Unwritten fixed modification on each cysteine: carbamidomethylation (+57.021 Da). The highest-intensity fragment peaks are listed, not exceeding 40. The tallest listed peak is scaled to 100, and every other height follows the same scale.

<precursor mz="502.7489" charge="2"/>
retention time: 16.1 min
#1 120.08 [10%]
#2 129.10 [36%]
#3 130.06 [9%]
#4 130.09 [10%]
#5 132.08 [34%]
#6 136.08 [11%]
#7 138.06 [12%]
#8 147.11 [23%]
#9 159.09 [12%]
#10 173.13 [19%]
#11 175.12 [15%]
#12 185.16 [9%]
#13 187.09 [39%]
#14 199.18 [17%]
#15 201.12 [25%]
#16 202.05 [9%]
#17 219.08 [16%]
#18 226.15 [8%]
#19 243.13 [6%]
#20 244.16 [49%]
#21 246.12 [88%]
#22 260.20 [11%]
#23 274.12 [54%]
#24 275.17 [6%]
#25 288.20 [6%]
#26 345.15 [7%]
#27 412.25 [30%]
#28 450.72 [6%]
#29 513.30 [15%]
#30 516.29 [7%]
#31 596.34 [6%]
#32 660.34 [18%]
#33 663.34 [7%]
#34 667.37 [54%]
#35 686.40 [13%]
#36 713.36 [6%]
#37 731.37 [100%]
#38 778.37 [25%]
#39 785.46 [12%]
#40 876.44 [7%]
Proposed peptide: SWAM[Oxidation]TPAPK (high)
Elemental formula: C45H69N11O13S
Theoretical neutral mass: 1003.4797 Da
Precursor mass error: +3.5 ppm
Backbone bonds with an ion: 6 of 8
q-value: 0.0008
Protein's organism: Stylophora pistillata
Precursor neutral mass: 1003.483 Da
Assignments: y1-H2O (129.10); y1-NH3 (130.09); y1 (147.11); immonium W (159.09); int(AM[Oxidation]) (219.08); y2-H2O (226.15); y2 (244.16); a2 (246.12); b2 (274.12); b3 (345.15); y4 (412.25); y8-NH3++ (450.72); y5 (513.30); y6-CH4SO (596.34); y6 (660.34); y7-CH4SO (667.37); y7-H2O (713.36); y7 (731.37)

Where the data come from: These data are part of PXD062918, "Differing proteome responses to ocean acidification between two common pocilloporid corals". The sample analysed here came from Stylophora pistillata. Digestion of the proteins employed trypsin. MS2 fragmentation method: HCD.